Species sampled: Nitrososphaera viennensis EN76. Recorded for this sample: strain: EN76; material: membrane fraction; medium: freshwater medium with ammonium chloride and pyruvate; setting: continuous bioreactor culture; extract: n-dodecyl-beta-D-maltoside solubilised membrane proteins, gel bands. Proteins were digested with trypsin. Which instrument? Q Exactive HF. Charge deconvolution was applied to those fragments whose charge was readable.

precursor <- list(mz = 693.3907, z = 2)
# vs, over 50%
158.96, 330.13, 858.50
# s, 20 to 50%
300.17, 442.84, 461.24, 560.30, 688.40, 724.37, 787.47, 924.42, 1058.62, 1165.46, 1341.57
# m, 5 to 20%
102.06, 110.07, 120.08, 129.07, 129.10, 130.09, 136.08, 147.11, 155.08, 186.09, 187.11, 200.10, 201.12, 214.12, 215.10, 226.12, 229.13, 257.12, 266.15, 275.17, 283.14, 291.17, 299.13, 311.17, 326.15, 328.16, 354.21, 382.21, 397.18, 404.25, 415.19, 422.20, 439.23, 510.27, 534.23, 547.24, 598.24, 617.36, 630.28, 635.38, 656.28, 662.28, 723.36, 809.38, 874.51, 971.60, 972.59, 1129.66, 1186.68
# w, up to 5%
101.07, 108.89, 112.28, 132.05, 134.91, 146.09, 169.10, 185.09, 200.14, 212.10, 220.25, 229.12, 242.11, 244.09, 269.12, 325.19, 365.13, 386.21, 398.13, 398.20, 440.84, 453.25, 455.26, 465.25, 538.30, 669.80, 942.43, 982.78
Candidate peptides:
* GAAGASIAVANVLGSK - 99%
Formula: C59H104N18O20 | Calculated monoisotopic mass: 1384.7674 Da | Matched intensity: 37% | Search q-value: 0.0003 | From protein: Putative calcium/cation antiporter family protein (NVIE_006650, A0A060HHT6) | Position in protein: 249-264 | Neutral mass: 1384.767 Da
Annotation: 101.07 a(2); 129.07 b(2); 129.10 y(1)-H2O; 130.09 y(1)-NH3; 147.11 y(1); 200.10 b(3); 229.13 a(4); 257.12 b(4); 291.17 y(3); 300.17 a(5); 328.16 b(5); 397.18 b(6)-H2O; 404.25 y(4); 415.19 b(6); 510.27 b(7)-H2O; 617.36 y(6); 688.40 y(7); 787.47 y(8); 858.50 y(9); 971.60 y(10); 1058.62 y(11); 1129.66 y(12); 1186.68 y(13)